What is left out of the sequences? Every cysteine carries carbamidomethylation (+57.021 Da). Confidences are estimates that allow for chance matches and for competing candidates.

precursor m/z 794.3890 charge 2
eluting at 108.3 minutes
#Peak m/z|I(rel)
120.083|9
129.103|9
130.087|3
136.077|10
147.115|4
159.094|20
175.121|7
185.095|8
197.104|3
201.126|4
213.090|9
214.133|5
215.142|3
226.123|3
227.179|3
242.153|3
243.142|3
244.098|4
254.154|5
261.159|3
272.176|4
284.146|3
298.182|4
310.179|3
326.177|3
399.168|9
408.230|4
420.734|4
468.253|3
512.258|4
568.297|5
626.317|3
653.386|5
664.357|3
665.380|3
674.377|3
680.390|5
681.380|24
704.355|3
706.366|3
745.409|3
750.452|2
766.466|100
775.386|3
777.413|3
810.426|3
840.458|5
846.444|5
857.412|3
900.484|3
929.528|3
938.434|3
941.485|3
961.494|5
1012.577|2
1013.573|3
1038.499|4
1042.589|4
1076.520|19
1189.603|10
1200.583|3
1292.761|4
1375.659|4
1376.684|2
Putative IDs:
  DPWLDDTAAWIER, 99%
PTMs: none; Elemental formula: C72H102N18O23; Monoisotopic mass: 1586.7365 Da; Error: +16.9 ppm; Bonds covered: 8 of 12; Organism: Homo sapiens; Neutral mass: 1586.763 Da; Order not shown by the fragments: D1-P2, A9-E12
Peaks accounted for: 159.094 = imm(W); 175.121 = y(1); 185.095 = a(2); 213.090 = b(2); 399.168 = b(3); 512.258 = b(4); 674.377 = y(5); 745.409 = y(6); 846.444 = y(7); 961.494 = y(8); 1076.520 = y(9); 1189.603 = y(10); 1375.659 = y(11)

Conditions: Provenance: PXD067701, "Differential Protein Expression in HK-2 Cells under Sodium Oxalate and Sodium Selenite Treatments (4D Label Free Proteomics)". The sample was obtained from Homo sapiens. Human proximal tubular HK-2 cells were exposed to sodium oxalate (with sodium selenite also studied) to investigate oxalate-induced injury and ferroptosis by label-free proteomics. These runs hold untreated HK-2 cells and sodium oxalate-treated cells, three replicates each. Sample conditions: strain: HK-2; material: cells; treatment: sodium oxalate. Enzymatic digestion was performed using trypsin. Fragmentation was carried out by HCD, with Q Exactive as the instrument.